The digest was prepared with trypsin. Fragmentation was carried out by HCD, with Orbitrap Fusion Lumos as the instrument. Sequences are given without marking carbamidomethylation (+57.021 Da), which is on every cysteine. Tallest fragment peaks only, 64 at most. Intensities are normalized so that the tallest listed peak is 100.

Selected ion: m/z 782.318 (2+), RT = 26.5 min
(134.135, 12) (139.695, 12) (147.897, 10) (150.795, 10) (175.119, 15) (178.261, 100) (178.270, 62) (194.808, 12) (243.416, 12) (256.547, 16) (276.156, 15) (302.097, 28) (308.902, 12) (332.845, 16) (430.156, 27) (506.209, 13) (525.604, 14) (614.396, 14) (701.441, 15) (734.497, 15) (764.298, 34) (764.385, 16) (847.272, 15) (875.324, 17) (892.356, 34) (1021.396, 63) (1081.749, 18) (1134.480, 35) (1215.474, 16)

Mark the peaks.
276.156 -> y2 +EK, 506.209 -> y4 +DD, 764.298 -> y6 +EE, 892.356 -> y7 +Q, 1021.396 -> y8 +E, 1134.480 -> y9 +I, 302.097 -> b3 +DGE, 430.156 -> b4 +Q, 875.324 -> y7-NH3

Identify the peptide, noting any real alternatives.
DGEQIEQEEDDEK
Conf.: confident, 99%

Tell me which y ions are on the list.
y2, y4, y6, y7, y8 and y9.